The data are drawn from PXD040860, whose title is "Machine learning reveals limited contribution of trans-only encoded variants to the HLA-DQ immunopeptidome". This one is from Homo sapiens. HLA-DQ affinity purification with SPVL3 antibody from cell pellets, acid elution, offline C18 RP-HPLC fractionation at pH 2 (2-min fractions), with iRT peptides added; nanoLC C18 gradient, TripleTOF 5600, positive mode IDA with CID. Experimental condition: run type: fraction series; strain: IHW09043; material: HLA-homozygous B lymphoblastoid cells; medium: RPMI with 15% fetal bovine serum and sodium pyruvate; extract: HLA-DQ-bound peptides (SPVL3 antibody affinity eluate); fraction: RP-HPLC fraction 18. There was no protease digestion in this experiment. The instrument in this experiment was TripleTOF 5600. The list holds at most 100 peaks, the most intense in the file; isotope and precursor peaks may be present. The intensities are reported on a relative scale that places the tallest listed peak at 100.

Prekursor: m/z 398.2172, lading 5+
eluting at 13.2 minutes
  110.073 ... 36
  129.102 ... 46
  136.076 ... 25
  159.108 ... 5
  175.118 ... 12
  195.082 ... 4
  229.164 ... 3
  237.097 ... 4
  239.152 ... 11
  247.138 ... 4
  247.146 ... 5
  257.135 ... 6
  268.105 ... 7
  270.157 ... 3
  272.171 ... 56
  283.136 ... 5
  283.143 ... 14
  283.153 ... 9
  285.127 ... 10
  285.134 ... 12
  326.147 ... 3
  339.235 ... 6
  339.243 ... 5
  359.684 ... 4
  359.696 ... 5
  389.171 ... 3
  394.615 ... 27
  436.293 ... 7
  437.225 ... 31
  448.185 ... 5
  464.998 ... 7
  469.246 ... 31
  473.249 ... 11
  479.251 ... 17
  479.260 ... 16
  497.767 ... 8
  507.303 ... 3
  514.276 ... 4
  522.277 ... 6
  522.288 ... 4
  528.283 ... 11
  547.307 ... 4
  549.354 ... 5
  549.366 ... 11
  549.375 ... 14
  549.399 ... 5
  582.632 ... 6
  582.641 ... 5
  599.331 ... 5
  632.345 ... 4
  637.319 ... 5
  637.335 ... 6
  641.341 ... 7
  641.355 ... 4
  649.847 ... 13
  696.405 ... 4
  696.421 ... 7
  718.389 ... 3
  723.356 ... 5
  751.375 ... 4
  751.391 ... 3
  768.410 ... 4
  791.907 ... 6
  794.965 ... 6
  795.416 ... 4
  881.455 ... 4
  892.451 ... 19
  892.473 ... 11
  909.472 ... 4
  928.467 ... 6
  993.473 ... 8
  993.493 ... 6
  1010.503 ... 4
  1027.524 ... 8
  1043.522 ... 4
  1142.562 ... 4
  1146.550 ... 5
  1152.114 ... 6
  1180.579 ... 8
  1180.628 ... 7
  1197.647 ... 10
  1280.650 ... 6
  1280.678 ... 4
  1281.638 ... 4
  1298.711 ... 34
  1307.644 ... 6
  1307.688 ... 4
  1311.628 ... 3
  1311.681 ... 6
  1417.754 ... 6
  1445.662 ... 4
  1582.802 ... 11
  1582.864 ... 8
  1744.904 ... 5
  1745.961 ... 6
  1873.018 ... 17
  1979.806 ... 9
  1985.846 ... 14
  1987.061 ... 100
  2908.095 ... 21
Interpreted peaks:
175.118 y1
272.171 y2
768.410 y7
1197.647 y11
599.331 y11^2+
1298.711 y12
649.847 y12^2+
718.389 y13^2+
479.251 y13^3+
1582.802 y14
791.907 y14^2+
528.283 y14^3+
582.632 y15^3+
751.391 y7-17
497.767 y9-17^2+
547.307 y10-17^2+
1180.628 y11-17
1280.678 y12-18
641.341 y12-17^2+
1417.754 y13-18
394.615 precursor-18^5+
1987.061 precursor
326.147 internal HTS
110.073 H immonium
136.076 Y immonium
Candidate sequences:
1. LKYFHTSVSRPGRGEPR, 99%
Calculated monoisotopic mass: 1986.0548 Da
Mass error: -2.6 ppm
Share of listed intensity explained: 41%
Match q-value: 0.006
Protein match: HLA class I histocompatibility antigen, alpha chain E (HLA-E, P13747)
Protein positions: 26-42